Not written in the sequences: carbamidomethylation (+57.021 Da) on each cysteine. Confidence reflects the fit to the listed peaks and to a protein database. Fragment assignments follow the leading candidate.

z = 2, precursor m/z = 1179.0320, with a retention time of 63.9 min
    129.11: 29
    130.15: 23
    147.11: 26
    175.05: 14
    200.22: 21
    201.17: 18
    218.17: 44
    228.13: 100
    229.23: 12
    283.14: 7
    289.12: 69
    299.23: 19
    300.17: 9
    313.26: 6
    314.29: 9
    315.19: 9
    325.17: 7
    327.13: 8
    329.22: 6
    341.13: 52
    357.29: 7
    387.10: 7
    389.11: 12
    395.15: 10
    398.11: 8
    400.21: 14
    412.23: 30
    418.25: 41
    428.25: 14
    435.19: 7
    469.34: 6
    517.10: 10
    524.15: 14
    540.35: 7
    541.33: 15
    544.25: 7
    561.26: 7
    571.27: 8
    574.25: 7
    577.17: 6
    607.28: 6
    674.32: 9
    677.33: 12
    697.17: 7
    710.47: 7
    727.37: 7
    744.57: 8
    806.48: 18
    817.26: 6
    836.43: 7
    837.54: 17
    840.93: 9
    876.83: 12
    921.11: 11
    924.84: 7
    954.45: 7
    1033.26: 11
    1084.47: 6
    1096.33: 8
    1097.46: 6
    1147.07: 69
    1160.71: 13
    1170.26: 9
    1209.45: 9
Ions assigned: {"y1-H2O": 129.11, "y1": 147.11, "a2 or y2-H2O": 200.22, "y2": 218.17, "b2": 228.13, "y3": 289.12, "a3": 313.26, "b3": 341.13, "b4-NH3": 395.15, "y4-H2O": 400.21, "b4": 412.23, "y4": 418.25, "b5-NH3": 524.15, "b5": 541.33, "y6": 677.33, "b6-NH3": 710.47, "b6": 727.37, "y7": 806.48, "b7-H2O": 837.54, "b13++": 840.93, "b14++": 921.11, "y9": 1084.47, "precursor-H2O++": 1170.26}
Matches:
1) LNIAEWQM(ox)DRYDECVEAAK 99%
PTMs: oxidation on M8
Molecular formula: C100H153N27O35S2
Theoretical neutral mass: 2356.0464 Da
Precursor error: +1.3 ppm
Share of listed intensity explained: 56%
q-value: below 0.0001
Source protein: Putative virion structural protein 5 (SPN3US_0051, G5DEE4)
Location: 242-260
Taxon: Salmonella phage
Observed mass: 2356.049 Da
Residues whose order the peaks leave open: L1-N2, Q7-R10, Y11-D12

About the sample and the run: The sample comes from Salmonella phage SPN3US. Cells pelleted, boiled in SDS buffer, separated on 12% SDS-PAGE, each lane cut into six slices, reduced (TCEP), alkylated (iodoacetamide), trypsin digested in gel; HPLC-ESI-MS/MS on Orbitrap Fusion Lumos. Experimental condition: material: cells; medium: M9CA medium with glucose. Digestion: trypsin. Note that the instrument was Orbitrap Fusion Lumos. The fragment scans are low resolution (about ±0.5 m/z).